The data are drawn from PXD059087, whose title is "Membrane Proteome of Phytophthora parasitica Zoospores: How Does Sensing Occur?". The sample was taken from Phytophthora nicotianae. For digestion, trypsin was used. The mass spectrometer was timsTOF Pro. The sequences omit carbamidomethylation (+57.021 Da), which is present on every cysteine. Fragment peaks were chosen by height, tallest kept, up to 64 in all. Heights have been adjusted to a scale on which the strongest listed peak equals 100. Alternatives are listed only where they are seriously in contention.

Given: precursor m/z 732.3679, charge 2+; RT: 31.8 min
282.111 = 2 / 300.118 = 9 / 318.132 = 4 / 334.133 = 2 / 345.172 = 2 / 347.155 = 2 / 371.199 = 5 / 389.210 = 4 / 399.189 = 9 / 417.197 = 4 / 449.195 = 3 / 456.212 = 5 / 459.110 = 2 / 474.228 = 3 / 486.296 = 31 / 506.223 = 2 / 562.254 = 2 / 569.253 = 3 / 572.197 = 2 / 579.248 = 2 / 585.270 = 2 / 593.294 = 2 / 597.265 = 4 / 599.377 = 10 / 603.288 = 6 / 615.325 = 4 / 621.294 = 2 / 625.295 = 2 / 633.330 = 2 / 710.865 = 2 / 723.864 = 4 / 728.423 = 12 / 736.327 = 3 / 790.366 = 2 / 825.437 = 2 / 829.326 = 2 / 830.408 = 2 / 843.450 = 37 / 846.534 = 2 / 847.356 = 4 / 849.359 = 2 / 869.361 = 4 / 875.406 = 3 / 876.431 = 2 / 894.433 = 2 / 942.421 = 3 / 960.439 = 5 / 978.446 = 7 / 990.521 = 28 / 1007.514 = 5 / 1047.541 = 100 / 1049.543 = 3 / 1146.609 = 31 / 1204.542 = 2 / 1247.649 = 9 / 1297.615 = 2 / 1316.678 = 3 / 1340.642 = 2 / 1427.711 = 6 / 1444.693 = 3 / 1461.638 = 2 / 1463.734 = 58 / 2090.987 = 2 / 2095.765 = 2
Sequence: ESTVGFDELPEIK
Reliability: confident
PTMs: none
Calculated mass: 1462.7191 Da
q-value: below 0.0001
Order not shown by the fragments: E1-S2, P10-E11, I12-K13
Fragment annotation: y4 (486.296), y5 (599.377), y6 (728.423), y7 (843.450), y8 (990.521), y9 (1047.541), y10 (1146.609), y11 (1247.649), b3 (318.132), b4 (417.197), b5 (474.228), b6 (621.294), b7 (736.327), b9 (978.446), b11 (1204.542), y7-H2O (825.437), y11-H2O++ (615.325), y12-H2O (1316.678), b3-H2O (300.118), b4-H2O (399.189), b5-H2O (456.212), b6-H2O (603.288), b8-H2O (847.356), b9-H2O (960.439), a6 (593.294), p-NH3++ (723.864), p (1463.734)